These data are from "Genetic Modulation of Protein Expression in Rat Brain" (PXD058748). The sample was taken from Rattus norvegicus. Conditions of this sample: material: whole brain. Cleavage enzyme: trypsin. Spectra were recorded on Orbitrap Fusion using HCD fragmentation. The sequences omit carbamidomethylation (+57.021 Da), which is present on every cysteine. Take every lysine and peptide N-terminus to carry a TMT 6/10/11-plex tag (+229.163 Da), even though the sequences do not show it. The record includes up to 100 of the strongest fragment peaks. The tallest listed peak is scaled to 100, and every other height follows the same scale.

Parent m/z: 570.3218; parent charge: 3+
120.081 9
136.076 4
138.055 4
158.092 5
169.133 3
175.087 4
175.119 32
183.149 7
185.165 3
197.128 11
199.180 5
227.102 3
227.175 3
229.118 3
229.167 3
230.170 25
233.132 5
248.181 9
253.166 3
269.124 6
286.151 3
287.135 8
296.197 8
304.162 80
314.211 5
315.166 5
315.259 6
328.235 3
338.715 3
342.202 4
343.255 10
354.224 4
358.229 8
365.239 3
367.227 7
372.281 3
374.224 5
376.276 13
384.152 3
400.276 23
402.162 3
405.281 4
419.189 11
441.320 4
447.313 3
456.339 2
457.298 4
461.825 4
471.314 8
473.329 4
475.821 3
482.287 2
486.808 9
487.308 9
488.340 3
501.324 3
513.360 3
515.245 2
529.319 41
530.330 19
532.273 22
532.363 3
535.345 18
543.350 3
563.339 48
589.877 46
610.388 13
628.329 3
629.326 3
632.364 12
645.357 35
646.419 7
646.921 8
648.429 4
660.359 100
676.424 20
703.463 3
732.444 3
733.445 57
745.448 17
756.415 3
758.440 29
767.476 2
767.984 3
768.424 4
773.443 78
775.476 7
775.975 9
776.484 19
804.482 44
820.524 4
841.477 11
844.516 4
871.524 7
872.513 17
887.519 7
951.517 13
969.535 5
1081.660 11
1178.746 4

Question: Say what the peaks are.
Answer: [(136.08, "immonium Y"), (158.09, "y_1-NH3"), (175.12, "y_1"), (230.17, "whole tag"), (286.15, "y_2-H2O"), (287.14, "y_2-NH3"), (304.16, "y_2"), (315.26, "a_1"), (342.20, "internal LLD"), (343.26, "b_1"), (372.28, "a_2"), (400.28, "b_2"), (402.16, "y_3-NH3"), (419.19, "y_3"), (515.25, "y_4-NH3"), (532.27, "y_4"), (535.35, "a_3"), (563.34, "b_3"), (628.33, "y_5-NH3"), (645.36, "y_5"), (648.43, "a_4"), (676.42, "b_4"), (733.45, "b_5"), (758.44, "y_6"), (776.48, "a_6"), (804.48, "b_6"), (841.48, "y_7-CH4SO"), (887.52, "b_7-CH4SO"), (951.52, "b_7"), (969.54, "y_9-CH4SO")]

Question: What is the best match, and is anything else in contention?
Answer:
1) IGYLGAM(+15.99)LLLDER: 99%

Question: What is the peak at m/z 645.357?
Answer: The signal at m/z 645.357 corresponds to y_5, namely the last 5 residues (LLDER), charge 1+.

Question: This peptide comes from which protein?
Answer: AP-1 complex subunit gamma (Ap1g1, A0A8I5Y697), residues 112 to 124.

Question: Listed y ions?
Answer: y1, y2, y3, y4, y5 and y6.

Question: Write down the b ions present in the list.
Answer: b1, b2, b3, b4, b5, b6 and b7.